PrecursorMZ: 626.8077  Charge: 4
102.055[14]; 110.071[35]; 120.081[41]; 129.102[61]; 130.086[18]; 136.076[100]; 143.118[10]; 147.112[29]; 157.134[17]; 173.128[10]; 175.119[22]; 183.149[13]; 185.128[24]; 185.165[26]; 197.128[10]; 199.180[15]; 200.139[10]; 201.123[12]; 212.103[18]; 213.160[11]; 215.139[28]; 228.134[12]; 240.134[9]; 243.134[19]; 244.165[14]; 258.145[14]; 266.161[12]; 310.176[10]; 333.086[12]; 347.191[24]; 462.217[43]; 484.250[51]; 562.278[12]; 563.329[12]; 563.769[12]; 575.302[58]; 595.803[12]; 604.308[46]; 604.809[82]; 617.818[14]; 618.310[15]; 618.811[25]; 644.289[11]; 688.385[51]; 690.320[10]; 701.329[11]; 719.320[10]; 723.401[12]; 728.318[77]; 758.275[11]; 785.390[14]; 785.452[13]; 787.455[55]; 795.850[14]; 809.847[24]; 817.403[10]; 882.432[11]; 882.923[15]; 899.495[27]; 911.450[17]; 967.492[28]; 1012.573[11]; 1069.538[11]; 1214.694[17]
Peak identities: 147.112 y1 +K, 347.191 y3 +AE, 462.217 y4 +N(+0.98), 575.302 y5 +I, 688.385 y6 +I, 787.455 y7 +V, 266.161 b2 +HK, 562.278 b10++, 728.318 b13++ +C(+57.02)GD, 809.847 b14++ +Y, 129.102 y1-H2O, 130.086 y1-NH3, 258.145 y2-H2O, 185.165 internal-VI-CO, 212.103 internal-PN, 213.160 internal-VI, 333.086 internal-DC(+57.02)G, 102.055 imm. E, 110.071 imm. H, 120.081 imm. F, 136.076 imm. Y
Possible identities: {"HKPSFTPNVDC(+57.02)GDYVVIIN(+0.98)AEK": 0.90}
Modifications: carbamidomethylation on C11 and deamidation on N19; Monoisotopic mass: 2503.2053 Da; Precursor mass error: -1.4 ppm; Cleavages seen: 10 of 21; Observed mass: 2503.202 Da; Order not shown by the fragments: H1-K2, P3-D10, C11-D13, A20-E21

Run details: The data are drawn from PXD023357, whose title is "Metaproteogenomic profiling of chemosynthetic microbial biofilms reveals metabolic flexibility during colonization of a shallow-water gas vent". Protein digestion was performed with trypsin.